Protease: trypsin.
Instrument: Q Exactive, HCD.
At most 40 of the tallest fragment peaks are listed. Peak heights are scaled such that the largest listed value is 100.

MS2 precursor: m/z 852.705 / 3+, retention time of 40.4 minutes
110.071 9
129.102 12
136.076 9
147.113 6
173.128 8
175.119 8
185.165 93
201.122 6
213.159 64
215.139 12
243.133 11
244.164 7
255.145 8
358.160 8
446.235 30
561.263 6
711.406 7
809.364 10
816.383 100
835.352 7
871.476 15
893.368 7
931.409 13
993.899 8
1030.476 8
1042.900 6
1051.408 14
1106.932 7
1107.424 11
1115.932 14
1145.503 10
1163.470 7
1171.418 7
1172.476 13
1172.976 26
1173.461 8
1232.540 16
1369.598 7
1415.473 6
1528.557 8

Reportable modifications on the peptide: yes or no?
Modifications to report: none.

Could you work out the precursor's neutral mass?
Taking the proton mass 1.00728 off the m/z and then multiplying by 3 gives 2555.093 Da.

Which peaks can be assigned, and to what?
175.12 -> y1, 446.24 -> y4, 561.26 -> y5, 816.38 -> y8, 931.41 -> y9, 1030.48 -> y10, 1145.50 -> y11, 1232.54 -> y12, 1369.60 -> y13, 835.35 -> y16++, 993.90 -> y19++, 1051.41 -> y20++, 1115.93 -> y21++, 1172.48 -> y22++, 213.16 -> b2, 255.15 -> y2-NH3, 1042.90 -> y20-NH3++, 1106.93 -> y21-H2O++, 1107.42 -> y21-NH3++, 1163.47 -> y22-H2O++, 185.17 -> a2, 215.14 -> int. IE-CO, 243.13 -> int. IE, 358.16 -> int. IED, 110.07 -> imm H, 1172.98 -> y22++ isotope

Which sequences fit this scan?
IVIEDSDDDANHSDVDPSADSSPR (99%)